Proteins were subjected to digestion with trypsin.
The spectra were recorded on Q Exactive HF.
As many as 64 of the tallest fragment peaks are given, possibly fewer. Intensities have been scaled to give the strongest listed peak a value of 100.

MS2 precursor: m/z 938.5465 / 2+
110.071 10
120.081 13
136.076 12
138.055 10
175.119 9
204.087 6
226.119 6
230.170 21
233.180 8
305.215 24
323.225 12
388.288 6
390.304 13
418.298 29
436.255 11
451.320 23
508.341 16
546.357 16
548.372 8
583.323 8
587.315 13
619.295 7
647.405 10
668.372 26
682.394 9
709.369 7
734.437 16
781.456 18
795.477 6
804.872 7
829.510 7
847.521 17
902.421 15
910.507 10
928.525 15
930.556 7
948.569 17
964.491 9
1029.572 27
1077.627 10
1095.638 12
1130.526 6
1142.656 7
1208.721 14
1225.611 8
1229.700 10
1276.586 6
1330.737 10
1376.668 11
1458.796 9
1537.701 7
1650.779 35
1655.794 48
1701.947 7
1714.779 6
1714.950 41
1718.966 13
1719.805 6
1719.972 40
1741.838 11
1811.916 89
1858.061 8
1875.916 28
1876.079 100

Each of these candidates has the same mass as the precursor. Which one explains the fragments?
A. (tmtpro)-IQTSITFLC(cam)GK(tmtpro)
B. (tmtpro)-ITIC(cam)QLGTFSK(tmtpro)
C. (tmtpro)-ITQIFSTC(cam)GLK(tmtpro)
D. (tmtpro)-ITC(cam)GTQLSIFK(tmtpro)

It is A, (tmtpro)-IQTSITFLC(cam)GK(tmtpro). Compare the matched b and y ions: 17 for A, 3 for B, 7 for C and 3 for D.

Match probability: 0.99
Ion assignments: 120.081 -> imm(F); 305.215 -> cleaved tag; 390.304 -> a1; 418.298 -> b1; 451.320 -> y1; 508.341 -> y2; 546.357 -> b2; 647.405 -> b3; 668.372 -> y3; 734.437 -> b4; 781.456 -> y4; 829.510 -> b5-H2O; 847.521 -> b5; 928.525 -> y5; 930.556 -> b6-H2O; 948.569 -> b6; 1029.572 -> y6; 1077.627 -> b7-H2O; 1095.638 -> b7; 1142.656 -> y7; 1208.721 -> b8; 1330.737 -> y9; 1458.796 -> y10; 1876.079 -> p